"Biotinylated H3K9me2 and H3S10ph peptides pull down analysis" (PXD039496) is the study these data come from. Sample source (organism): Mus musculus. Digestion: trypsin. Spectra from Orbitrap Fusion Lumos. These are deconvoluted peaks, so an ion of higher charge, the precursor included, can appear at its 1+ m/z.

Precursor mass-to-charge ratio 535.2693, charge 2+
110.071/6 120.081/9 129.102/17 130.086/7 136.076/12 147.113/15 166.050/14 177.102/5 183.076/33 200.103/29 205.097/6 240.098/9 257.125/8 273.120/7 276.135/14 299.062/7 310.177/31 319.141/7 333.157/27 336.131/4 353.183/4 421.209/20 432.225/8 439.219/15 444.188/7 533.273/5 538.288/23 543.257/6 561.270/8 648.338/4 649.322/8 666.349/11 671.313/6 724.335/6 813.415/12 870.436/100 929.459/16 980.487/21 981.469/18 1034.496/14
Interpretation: AQGFQVEYK
Match confidence: confident
Molecular formula: C49H72N12O15; Precursor mass error: +0.0 ppm; Matched intensity: 80%; Protein match: Double-stranded RNA-binding protein Staufen homolog 1 (Stau1, Q9Z108); Residues: 409-417; Protein's organism: Mus musculus; Measured neutral mass: 1068.524 Da
Peaks accounted for:
120.081 → immonium F
129.102 → y1-H2O
130.086 → y1-NH3
136.076 → immonium Y
147.113 → y1
177.102 → internal GF-CO
183.076 → b2-NH3
200.103 → b2
205.097 → internal GF
240.098 → b3-NH3
257.125 → b3
276.135 → internal FQ
310.177 → y2
333.157 → internal QGF
421.209 → y3-H2O
432.225 → internal GFQV
439.219 → y3
538.288 → y4
648.338 → y5-H2O
649.322 → y5-NH3
666.349 → y5
813.415 → y6
870.436 → y7
980.487 → y8-H2O
981.469 → y8-NH3